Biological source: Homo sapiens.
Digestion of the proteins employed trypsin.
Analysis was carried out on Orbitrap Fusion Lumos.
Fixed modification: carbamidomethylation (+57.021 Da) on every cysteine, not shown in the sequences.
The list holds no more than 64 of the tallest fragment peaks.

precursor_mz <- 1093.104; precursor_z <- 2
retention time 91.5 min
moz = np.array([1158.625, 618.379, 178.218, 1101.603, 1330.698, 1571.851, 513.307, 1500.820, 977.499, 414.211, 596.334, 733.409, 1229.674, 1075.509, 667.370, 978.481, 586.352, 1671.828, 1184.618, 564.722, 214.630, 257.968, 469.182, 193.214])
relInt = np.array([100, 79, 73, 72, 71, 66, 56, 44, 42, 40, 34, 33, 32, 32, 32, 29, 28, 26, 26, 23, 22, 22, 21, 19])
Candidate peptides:
1. LSGTVGVAAVTAGPGLTN[Deamidated]TVTAVK (90%)
Mods: deamidation on N18
Calculated monoisotopic mass: 2184.2002 Da
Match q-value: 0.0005
Precursor neutral mass: 2184.193 Da
Peak annotations: 596.334 b7-H2O+, 618.379 y6+, 667.370 b8-H2O+, 733.409 y7+, 1101.603 y11+, 1158.625 y12+, 1229.674 y13+, 1330.698 y14+, 1500.820 y16+, 1571.851 y17+